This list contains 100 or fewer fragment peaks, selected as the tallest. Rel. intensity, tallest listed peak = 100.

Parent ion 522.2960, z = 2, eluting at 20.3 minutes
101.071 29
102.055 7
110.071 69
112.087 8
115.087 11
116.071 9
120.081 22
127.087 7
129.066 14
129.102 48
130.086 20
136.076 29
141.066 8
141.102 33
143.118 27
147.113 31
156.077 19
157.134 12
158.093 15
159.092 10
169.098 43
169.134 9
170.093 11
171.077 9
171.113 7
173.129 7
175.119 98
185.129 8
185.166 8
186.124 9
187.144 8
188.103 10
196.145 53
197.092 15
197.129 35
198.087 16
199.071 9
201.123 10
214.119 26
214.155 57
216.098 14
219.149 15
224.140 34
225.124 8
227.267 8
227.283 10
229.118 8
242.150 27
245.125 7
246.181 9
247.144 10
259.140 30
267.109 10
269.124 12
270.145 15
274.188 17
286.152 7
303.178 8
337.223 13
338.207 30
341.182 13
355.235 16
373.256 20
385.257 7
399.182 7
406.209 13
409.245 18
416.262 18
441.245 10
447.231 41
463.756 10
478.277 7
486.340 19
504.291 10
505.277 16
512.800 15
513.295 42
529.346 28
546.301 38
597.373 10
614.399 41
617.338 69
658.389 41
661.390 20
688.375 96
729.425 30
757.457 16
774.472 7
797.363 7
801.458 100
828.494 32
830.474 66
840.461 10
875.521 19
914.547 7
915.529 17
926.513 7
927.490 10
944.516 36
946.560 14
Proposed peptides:
#1 VNTDQLVVR: secure, 99%
PTMs: none; Theoretical neutral mass: 1042.5771 Da; Error: +0.3 ppm; Matched intensity: 23%; Backbone bonds with an ion: 8 of 8; Peptide ends: one end was not made by the enzyme; Order taken from the database: none
Fragment annotation: 101.071 = immonium Q, 112.087 = immonium R-NH3, 158.093 = y1-NH3, 175.119 = y1, 186.124 = a2, 197.092 = b2-NH3, 214.119 = b2, 274.188 = y2, 373.256 = y3, 463.756 = y8-H2O²⁺, 486.340 = y4, 513.295 = prec-H2O²⁺, 597.373 = y5-NH3, 614.399 = y5, 729.425 = y6, 830.474 = y7, 926.513 = y8-H2O, 927.490 = y8-NH3, 944.516 = y8

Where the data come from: Proteolytic enzyme: trypsin. The technique used to fragment the peptides was HCD.